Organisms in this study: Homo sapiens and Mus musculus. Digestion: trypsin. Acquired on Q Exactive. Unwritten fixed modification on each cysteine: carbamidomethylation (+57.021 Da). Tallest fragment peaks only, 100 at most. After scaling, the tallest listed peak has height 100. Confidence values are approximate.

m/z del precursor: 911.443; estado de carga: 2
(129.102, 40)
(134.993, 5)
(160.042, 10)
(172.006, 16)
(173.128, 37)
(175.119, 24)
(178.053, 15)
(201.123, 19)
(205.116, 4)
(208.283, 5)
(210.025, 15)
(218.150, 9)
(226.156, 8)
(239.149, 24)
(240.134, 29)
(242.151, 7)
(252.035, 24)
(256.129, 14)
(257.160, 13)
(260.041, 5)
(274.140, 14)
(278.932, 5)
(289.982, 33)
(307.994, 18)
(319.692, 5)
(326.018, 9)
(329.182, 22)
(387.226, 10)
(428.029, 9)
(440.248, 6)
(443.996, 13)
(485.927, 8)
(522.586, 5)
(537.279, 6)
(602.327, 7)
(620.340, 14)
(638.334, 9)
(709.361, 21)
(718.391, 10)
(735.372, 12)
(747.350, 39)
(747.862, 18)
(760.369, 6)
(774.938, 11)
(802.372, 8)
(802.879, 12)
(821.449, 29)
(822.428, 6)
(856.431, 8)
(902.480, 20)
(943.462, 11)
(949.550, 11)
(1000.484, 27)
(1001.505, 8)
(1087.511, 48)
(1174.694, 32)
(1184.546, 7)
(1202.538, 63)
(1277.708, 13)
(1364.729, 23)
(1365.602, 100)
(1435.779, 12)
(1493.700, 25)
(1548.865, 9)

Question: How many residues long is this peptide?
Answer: Residue count: 16.

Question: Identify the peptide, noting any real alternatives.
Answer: SLQKYDSGSFATQAYR
Certainty: confident, 99%
Alternative assignments: -

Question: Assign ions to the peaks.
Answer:
173.128,a2
175.119,y1
201.123,b2
242.151,LQ internal
257.160,QK internal
329.182,b3
440.248,b4-NH3
537.279,y4
602.327,b5-H2O
620.340,b5
709.361,y6
735.372,b6
747.350,y13²⁺
802.372,y14-H2O²⁺
802.879,y14-H2O²⁺ 13C
856.431,y7
943.462,y8
1000.484,y9
1087.511,y10
1184.546,b11
1202.538,y11
1365.602,y12
1493.700,y13